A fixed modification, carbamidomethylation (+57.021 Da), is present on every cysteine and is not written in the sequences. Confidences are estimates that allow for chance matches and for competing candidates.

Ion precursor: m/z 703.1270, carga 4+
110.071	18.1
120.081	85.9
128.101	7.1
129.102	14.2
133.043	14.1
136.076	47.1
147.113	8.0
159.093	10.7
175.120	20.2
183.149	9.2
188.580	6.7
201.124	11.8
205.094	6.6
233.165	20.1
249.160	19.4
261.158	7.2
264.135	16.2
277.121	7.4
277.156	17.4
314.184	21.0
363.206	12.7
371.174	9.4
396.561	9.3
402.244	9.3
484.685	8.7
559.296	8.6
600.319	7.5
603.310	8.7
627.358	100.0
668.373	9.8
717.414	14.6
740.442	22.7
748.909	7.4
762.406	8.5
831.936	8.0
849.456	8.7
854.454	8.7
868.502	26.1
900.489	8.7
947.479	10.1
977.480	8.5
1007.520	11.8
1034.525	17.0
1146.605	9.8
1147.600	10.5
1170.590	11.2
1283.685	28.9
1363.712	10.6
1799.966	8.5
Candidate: LYLSNNHISQLPPSVFMQLPQLNR (confidence 90%)
Molecular formula: C127H201N35O35S | Monoisotopic mass: 2808.4745 Da | Explained intensity: 59% | Bonds covered: 9 of 23 | Source protein: Leucine-rich repeat-containing protein 15 (LRRC15, Q8TF66) | Position in protein: 250-273 | Species: Homo sapiens | Precursor neutral mass: 2808.479 Da | Order not fixed by the main ion series: L1-Y2, L3-Q10, P12-V15, F16-M17, P20-Q21, L22-N23
Interpreted peaks:
110.071  Imm-H
120.081  Imm-F
136.076  Imm-Y
175.120  y1
201.124  int. LS
249.160  a2
277.156  b2
314.184  y5²⁺
402.244  y3
627.358  y5
740.442  y6
868.502  y7
1146.605  y9
1147.600  y9 iso1
1170.590  b10
1283.685  b11
1363.712  b12-NH3

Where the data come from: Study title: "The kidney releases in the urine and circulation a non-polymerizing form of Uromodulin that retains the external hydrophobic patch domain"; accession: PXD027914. The analysed material came from Homo sapiens. The sample: material: urine; method: Orbitrap Exploris 480, FAIMS 3 compensation voltages, 180 min gradient. The protease used was trypsin. Fragmented by HCD.